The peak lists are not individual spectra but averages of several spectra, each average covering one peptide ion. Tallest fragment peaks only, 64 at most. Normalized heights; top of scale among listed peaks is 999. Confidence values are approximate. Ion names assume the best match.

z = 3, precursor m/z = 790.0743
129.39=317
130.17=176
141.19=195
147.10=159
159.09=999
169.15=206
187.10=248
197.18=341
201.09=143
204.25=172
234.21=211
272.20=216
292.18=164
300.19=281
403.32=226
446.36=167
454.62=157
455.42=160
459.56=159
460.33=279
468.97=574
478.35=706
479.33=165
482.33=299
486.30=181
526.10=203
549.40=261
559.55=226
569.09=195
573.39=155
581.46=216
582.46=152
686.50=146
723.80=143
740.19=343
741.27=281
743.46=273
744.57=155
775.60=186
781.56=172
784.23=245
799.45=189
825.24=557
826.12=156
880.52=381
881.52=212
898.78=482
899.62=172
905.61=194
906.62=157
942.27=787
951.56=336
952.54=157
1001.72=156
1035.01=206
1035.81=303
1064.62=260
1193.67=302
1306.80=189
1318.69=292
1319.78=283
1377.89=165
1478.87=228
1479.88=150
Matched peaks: 147.10 y1+ +K, 234.21 y2+ +S, 478.35 y4+ +PF, 549.40 y5+ +A, 686.50 y6+ +H, 743.46 y7+ +G, 880.52 y8+ +H, 951.56 y9+ +A, 1064.62 y10+ +L, 1193.67 y11+ +E, 1306.80 y12+ +L, 1377.89 y13+ +A, 1478.87 y14+ +T, 740.19 y14++, 825.24 y16++ +GI, 898.78 y17++ +F, 942.27 y18++ +S, 1035.01 y19++ +W, 187.10 b2+ +AD, 300.19 b3+ +I, 486.30 b4+ +W, 573.39 b5+ +S, 169.15 b2-H2O+, 272.20 a3+, 460.33 y4-H2O+ or y13+++, 784.23 precursor-H2O+++, 159.09 immonium W, 479.33 y4+ iso1, 744.57 y7+ iso1, 881.52 y8+ iso1, 952.54 y9+ iso1, 1479.88 y14+ iso1
Candidate: ADIWSFGITALELAHGHAPFSK
Probability correct: 0.99
Could also be: none
Modifications: none
Formula: C111H162N28O30
Theoretical neutral mass: 2367.2012 Da
Explained intensity: 58%

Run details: The sample originates from Zea mays. Fragmentation was done with HCD. Fragment m/z values are accurate only to about 0.5.